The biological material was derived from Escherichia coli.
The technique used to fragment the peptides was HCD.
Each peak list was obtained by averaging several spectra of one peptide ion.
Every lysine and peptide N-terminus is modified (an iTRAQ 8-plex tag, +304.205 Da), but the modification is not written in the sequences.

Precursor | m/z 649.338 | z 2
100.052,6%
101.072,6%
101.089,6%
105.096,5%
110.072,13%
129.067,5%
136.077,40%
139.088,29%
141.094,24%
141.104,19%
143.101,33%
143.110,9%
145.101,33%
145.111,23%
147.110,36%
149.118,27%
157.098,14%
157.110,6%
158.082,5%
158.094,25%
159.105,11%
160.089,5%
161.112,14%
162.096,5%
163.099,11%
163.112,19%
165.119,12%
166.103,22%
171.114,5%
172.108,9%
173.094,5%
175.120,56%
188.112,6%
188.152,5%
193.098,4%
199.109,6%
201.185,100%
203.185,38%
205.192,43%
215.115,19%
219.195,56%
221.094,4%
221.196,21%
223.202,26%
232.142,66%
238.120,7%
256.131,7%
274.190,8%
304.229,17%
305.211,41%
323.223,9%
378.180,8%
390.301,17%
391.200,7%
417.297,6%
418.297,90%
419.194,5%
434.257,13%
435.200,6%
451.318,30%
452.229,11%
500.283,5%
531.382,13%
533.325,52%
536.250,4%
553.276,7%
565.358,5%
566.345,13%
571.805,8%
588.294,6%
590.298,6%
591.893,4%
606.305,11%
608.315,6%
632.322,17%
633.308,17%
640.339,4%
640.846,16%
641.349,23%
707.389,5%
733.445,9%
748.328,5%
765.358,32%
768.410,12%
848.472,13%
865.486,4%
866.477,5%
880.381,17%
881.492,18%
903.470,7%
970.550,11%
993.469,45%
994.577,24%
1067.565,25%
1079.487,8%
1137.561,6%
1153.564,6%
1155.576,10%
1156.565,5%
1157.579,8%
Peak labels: {"175.12": "y1 +R", "232.14": "y2 +G", "452.23": "y4 +GY", "553.28": "y5 +T", "765.36": "y7 +DP", "880.38": "y8 +D", "418.30": "b1 +L", "533.33": "b2 +D", "903.47": "b6", "157.11": "y1-H2O", "158.09": "y1-NH3", "215.12": "y2-NH3", "378.18": "y3-NH3", "435.20": "y4-NH3", "536.25": "y5-NH3", "632.32": "y6-H2O", "633.31": "y6-NH3", "748.33": "y7-NH3", "390.30": "a1", "640.34": "p-H2O^2", "238.12": "PTG-H2O internal", "256.13": "PTG internal", "419.19": "PTGY internal", "136.08": "immonium Y", "305.21": "intact tag"}
Matches: {"LDDPTGYGR": 0.99}
Modifications: only the fixed ones
Intensity explained: 33%